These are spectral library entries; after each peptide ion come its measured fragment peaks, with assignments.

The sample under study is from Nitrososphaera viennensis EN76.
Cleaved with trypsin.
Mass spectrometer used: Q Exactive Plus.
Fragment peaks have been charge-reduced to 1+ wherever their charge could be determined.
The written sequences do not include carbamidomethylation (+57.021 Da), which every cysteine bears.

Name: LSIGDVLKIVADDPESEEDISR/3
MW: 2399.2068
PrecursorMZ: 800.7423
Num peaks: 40
173.129 18 a2
175.119 3 y1
199.107 11 int. PE-CO
201.123 19 b2
223.456 3
227.103 13 int. PE
242.185 6 int. LK
262.151 6 y2
272.125 9 int. GDV
286.139 6 int. IGD
296.197 7 b3-H2O
357.212 4
375.234 12 y3
385.210 9 int. IGDV
454.232 3
490.263 8 y4
522.233 3 y9-H2O^2
567.312 5 b6-H2O
585.321 5 b6
619.306 15 y5
626.388 9
642.346 3
725.458 3
748.349 17 y6
780.363 5
826.501 10 b8
835.380 58 y7
939.589 16 b9
964.418 20 y8
1026.540 7
1038.654 6 b10
1044.504 5
1061.476 100 y9
1176.506 12 y10
1291.519 11 y11
1339.749 9 b13
1340.737 10
1362.571 25 y12
1461.638 17 y13
1574.719 13 y14
P(correct): 99%

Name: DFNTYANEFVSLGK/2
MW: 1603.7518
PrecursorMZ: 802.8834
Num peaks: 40
120.081 17 immonium F
129.102 14 y1-H2O
136.076 14 immonium Y
147.113 8 y1
170.092 6
171.076 8
175.087 5
186.124 7 y2-H2O
188.103 14 int. NT-CO
198.087 18 int. NT-H2O
204.134 44 y2
216.098 24 int. NT
217.098 5
235.108 100 a2
244.093 4 int. NE
262.118 9 int. FN
263.102 36 b2
317.218 17 y3
377.146 17 b3
386.241 4 y4-H2O
391.161 10 int. NEF
404.250 72 y4
433.171 9
450.199 4 a4
460.182 29 b4-H2O
462.199 6 int. ANEF
478.193 24 b4
503.318 18 y5
517.296 5
578.224 8
595.254 4
596.236 6
623.244 7 b5-H2O
650.385 16 y6
779.431 11 y7
893.472 33 y8
964.509 69 y9
1127.570 43 y10
1228.618 21 y11
1342.665 8 y12
P(correct): 99%

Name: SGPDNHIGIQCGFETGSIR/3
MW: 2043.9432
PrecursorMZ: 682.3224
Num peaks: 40
143.118 5
147.113 4
175.119 19 y1
177.102 5
213.087 6 int. PD
218.059 13 int. CG
244.166 19
272.070 5
358.210 5 y3-NH3
432.260 30 y4
438.222 16
533.304 82 y5
568.761 12 y10-H2O^2
575.368 5
608.243 9 b6
634.296 10 int. PDNHIG
640.326 6
644.336 8 y6-H2O
662.347 73 y6
663.064 18
663.363 26
664.471 7
721.328 17 b7
739.393 10
778.349 20 b8
809.412 30 y7
838.460 5
848.424 5 y8-H2O
863.435 10 a9
866.437 100 y8
874.456 4
891.427 31 b9
892.594 6
967.509 6
1009.448 7 y9-NH3
1019.486 16 b10
1026.472 71 y9
1154.523 12 y10
1236.545 5 b12
1363.753 37
P(correct): 99%

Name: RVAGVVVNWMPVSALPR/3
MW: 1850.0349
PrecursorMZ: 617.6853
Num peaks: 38
130.065 8
132.081 3
159.092 47 immonium W
169.134 8 int. PV-CO
187.087 1
187.144 2
197.129 4 int. PV
214.118 3 int. VN
255.145 3 y2-NH3
272.171 4 y2
273.134 2 int. NW-CO
284.103 1
301.129 2 int. NW
341.223 1 b7^2
355.200 2 int. PVSA
385.255 2 y3
456.292 2 y4
468.283 1 int. PVSAL
483.306 6 b5
543.325 16 y5
554.380 2 a6
582.372 19 b6
642.394 5 y6
653.445 2 a7
681.440 12 b7
722.423 1 y7-NH3
739.446 100 y7
767.484 2 a8
795.484 44 b8
870.488 8 y8
953.570 9 a9
955.561 1
981.563 20 b9
983.558 3
984.546 1
1056.569 3 y9
1084.607 6 a10
1112.607 7 b10
P(correct): 99%